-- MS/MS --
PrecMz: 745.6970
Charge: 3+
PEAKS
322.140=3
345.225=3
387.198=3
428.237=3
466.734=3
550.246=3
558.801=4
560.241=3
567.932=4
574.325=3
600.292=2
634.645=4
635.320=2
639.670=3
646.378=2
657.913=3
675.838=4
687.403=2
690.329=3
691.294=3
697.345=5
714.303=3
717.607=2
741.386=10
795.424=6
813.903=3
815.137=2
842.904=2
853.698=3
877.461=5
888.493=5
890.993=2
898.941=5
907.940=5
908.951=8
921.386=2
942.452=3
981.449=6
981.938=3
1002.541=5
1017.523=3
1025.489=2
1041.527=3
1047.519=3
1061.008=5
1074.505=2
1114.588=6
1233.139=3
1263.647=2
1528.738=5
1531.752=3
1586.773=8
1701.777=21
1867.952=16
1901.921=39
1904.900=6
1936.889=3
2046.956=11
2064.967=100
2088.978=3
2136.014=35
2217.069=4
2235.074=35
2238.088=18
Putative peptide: VAYSLN(deam)GHEFDFIHDVN(deam)KK, 75% / none of these, 25%
Explained peaks:
int AYS 322.140
y16(3+) 634.645
b12(2+) 691.294
y6 741.386
y15-H2O(2+) 898.941
y15(2+) 907.940
y16-H2O(2+) 942.452
y10 1263.647
y13 1586.773
y14 1701.777
y16 1901.921
y17-H2O 2046.956
y17 2064.967
b18 2088.978
y18 2136.014
precursor 2235.074

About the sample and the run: Biological source: Homo sapiens. enzyme=trypsin. Instrument: timsTOF Pro. Note that fragments of known charge are reported as if singly charged.